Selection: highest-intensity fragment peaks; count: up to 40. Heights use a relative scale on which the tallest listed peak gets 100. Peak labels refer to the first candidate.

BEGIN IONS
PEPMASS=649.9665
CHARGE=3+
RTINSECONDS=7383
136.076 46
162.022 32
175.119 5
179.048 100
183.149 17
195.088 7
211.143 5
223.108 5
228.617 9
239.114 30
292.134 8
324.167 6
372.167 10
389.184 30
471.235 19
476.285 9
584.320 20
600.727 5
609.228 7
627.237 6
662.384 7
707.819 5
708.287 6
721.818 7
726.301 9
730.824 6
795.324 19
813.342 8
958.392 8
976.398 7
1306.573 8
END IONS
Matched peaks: y1 at 179.048; y2 at 292.134; y3 at 389.184; b2 at 239.114; b6 at 627.237; b7 at 726.301; b8 at 813.342; b9 at 976.398; b13^2+ at 730.824; b6-H2O at 609.228; b7-H2O at 708.287; b8-H2O at 795.324; b9-H2O at 958.392; b12-NH3 at 1306.573; b13-H2O^2+ at 721.818; int(PI-CO) at 183.149; int(PI) at 211.143; int(SHV) at 324.167; int(FSH) at 372.167; int(FSHV) at 471.235; Y immonium at 136.076
Match: THN(deam)GESVSYLFSHVPIC(cam) - high, 90%
Mods: deamidation on N3 and carbamidomethylation on C17
Chemical formula: C86H126N22O28S
Error: -2.9 ppm
Share of listed intensity explained: 77%
Bonds covered: 9 of 16
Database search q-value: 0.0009
From protein: ribose-phosphate diphosphokinase (prps-1, Q6AHR3)
Location: 430-446
Organism: Caenorhabditis elegans
Precursor neutral mass: 1946.878 Da
Order taken from the database: T1-H2, N3-S6, L10-H13

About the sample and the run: Source organism: Caenorhabditis elegans. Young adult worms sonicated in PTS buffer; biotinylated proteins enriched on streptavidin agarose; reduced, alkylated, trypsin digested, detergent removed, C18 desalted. The sample: material: whole animals, neuronal proteins labelled by TurboID; genotype: pkc-1(nj3) loss of function; pan-neuronal TurboID; time: young adult; extract: streptavidin-enriched proteins, total peptides. Digested with trypsin. Setup: Q Exactive HF, HCD.